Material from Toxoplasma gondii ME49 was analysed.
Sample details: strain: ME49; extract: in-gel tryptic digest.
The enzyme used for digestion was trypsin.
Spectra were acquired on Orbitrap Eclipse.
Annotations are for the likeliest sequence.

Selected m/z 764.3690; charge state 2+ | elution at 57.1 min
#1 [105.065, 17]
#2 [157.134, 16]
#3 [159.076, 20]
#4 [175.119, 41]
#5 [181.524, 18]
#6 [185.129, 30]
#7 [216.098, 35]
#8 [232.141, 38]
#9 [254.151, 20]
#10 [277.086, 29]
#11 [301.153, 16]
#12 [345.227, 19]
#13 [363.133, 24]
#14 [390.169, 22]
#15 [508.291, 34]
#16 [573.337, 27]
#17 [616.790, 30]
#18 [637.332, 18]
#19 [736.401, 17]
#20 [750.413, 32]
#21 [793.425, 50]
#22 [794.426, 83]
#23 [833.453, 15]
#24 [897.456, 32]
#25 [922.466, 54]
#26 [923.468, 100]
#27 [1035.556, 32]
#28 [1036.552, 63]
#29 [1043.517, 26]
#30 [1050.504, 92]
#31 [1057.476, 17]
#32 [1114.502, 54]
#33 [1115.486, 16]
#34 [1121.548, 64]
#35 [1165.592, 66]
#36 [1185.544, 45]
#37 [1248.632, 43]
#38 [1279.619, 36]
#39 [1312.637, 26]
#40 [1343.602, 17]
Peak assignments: 175.119 y1 +R, 232.141 y2 +G, 345.227 y3 +I, 508.291 y4 +Y, 637.332 y5 +E, 750.413 y6 +L, 897.456 y7 +M[+15.9949], 1057.476 y8 +C[+57.0215], 1114.502 y9 +G, 1185.544 y10 +A, 1343.602 y12 +SA, 185.129 b2 +LA, 833.453 y7-CH4SO, 1050.504 y9-CH4SO, 1121.548 y10-CH4SO, 1279.619 y12-CH4SO, 254.151 b3-H2O, 157.134 a2, 301.153 internal ASAA, 390.169 internal M[+15.9949]LE
Peptide candidates: {"LASAAGC[+57.0215]M[+15.9949]LEYIGR": "almost certain, 99%"}
Precursor mass error: +0.9 ppm | Backbone bonds with an ion: 11 of 13 | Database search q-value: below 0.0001
Likely also present: SQM[+15.9949]ELEGYGLVER/2 at m/z 763.86, with 216.098 b2, 363.133 b3, 573.337 y5, 736.401 y6, 793.425 y7, 922.466 y8